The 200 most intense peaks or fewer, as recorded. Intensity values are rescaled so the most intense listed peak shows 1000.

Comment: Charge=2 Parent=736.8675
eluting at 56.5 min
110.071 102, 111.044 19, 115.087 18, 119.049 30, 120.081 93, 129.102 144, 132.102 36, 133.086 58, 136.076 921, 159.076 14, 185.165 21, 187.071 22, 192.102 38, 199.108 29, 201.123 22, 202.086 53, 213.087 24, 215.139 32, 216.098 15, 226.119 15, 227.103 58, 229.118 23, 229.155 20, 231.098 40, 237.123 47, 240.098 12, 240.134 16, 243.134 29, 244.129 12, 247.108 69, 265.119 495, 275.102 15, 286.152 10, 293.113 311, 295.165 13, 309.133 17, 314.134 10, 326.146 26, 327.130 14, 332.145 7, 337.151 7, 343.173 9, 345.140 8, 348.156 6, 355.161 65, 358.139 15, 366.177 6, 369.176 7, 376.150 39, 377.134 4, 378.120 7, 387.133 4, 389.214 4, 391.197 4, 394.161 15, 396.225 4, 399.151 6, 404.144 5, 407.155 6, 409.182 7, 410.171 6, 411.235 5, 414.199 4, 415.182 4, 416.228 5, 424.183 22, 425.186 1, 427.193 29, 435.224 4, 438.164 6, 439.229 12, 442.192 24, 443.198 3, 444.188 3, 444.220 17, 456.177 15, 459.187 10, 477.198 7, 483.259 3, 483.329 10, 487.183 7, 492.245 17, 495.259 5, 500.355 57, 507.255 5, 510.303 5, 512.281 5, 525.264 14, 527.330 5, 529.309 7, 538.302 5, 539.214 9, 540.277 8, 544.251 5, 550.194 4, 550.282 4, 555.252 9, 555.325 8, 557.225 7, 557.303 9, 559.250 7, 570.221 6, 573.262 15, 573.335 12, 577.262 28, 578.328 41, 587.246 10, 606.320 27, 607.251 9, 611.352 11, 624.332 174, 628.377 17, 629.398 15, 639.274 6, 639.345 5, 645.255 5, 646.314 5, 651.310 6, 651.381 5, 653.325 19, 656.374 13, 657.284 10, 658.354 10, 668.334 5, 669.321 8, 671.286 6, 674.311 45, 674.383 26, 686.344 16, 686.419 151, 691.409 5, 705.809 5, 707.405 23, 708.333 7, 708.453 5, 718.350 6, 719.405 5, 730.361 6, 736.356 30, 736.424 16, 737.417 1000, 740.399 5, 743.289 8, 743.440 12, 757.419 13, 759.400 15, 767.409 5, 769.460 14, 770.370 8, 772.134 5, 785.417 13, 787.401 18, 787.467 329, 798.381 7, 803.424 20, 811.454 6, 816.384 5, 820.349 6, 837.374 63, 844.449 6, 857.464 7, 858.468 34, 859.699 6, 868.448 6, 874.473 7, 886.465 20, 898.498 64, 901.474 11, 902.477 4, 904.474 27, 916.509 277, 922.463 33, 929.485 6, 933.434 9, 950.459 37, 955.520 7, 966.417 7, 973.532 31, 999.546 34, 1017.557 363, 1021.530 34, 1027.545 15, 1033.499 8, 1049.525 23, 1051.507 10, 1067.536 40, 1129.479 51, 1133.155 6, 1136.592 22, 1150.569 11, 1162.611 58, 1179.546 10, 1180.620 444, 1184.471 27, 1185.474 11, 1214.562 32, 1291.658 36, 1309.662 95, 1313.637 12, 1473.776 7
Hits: {"YEYTETGERLVL": "99%"}
Molecular formula: C66H101N15O23; Calculated mass: 1471.7195 Da; Precursor error: +0.7 ppm; Cleavages seen: 10 of 11; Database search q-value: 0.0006; From protein: Mitogen-activated protein kinase kinase kinase 6 (MAP3K6, O95382); Position in protein: 643-654; Species: Homo sapiens; Measured neutral mass: 1471.720 Da
Ion assignments: immonium Y at 136.076 | a2+ at 265.119 | y10+ at 1180.620 | y9+ at 1017.557 | y7+ at 787.467 | b2+ at 293.113 | y8+ at 916.509 | y6+ at 686.419 | y11+ at 1309.662 | y8-H2O+ at 898.498 | y10-H2O+ at 1162.611 | y4+ at 500.355 | b9+ at 1129.479 | int(TE) at 231.098 | int(EYT-H2O) at 376.150 | y11-H2O+ at 1291.658 | y1+ at 132.102 | y9-H2O+ at 999.546 | int(TE-H2O) at 213.087 | int(GE) at 187.071 | int(TGER) at 444.220 | b2-H2O+ at 275.102 | int(EYT) at 394.161 | b3+ at 456.177 | y5+ at 629.398 | int(TG) at 159.076 | y7-H2O+ at 769.460 | int(TET-H2O) at 314.134 | y4-NH3+ at 483.329 | int(ER) at 286.152 | int(GER) at 343.173 | b4-H2O+ at 539.214 | int(TET) at 332.145 | b4+ at 557.225 | b3-H2O+ at 438.164

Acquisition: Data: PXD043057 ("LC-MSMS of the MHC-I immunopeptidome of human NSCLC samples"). Organism(s): Homo sapiens. Sample conditions: material: lung tumor tissue; clinical group: non-small cell lung carcinoma; extract: MHC class I immunoprecipitation (W6/32), eluted peptides. Undigested sample; no protease applied. The instrument was orbitrap.